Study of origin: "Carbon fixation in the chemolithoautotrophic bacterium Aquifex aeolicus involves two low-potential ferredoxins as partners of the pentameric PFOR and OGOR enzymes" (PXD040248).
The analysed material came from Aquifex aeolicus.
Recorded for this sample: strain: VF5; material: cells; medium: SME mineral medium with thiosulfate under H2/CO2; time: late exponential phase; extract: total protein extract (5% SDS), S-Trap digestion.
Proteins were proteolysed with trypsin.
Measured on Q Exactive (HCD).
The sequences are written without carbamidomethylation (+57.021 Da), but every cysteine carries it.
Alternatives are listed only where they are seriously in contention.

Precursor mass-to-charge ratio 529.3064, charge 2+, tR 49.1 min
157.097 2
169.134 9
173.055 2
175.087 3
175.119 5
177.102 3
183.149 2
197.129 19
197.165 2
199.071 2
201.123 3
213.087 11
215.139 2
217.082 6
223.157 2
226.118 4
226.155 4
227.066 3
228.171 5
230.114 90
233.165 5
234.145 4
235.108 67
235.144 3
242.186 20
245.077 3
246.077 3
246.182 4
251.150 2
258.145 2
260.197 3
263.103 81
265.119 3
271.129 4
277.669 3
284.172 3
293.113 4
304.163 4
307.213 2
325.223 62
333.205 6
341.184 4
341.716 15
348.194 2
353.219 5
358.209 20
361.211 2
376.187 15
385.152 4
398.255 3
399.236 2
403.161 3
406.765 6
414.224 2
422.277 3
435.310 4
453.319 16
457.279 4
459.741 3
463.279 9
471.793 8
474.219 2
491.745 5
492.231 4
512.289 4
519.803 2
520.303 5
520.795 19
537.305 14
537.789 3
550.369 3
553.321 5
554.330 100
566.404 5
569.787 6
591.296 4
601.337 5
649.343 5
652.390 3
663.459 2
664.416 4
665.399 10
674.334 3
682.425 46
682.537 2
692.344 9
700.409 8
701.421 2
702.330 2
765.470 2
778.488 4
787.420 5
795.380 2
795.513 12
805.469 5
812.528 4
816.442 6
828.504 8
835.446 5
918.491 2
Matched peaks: 554.330 (y5), 230.114 (y2), 263.103 (b2), 235.108 (a2), 325.223 (internal-KPV), 682.425 (y6), 358.209 (y3), 242.186 (internal-IK), 197.129 (internal-PV), 520.795 (parent-NH3++), 453.319 (internal-KPVK), 341.716 (y6++), 376.187 (b3), 537.305 (y5-NH3), 795.513 (y7), 213.087 (y2-NH3), 665.399 (y6-NH3), 169.134 (internal-PV-CO), 463.279 (b8++), 471.793 (y8++), 828.504 (b7), 700.409 (b6), 333.205 (y6-NH3++), 520.303 (parent-H2O++), 228.171 (internal-VK), 601.337 (b5), 341.184 (y3-NH3), 226.155 (internal-KP), 457.279 (y4), 778.488 (y7-NH3), 398.255 (y7++), 277.669 (y5++), 422.277 (internal-PVKP), 348.194 (a3)
Interpretation: DFIKPVKPN
Reliability: near certain
Mods: none; Molecular formula: C50H80N12O13; Calculated monoisotopic mass: 1056.5968 Da; Mass error: +1.4 ppm; Explained intensity: 76%; Backbone bonds with an ion: 8 of 8; Protein match: Threonine synthase (thrC1, O66864); Protein's organism: Aquifex aeolicus; Order not fixed by the main ion series: none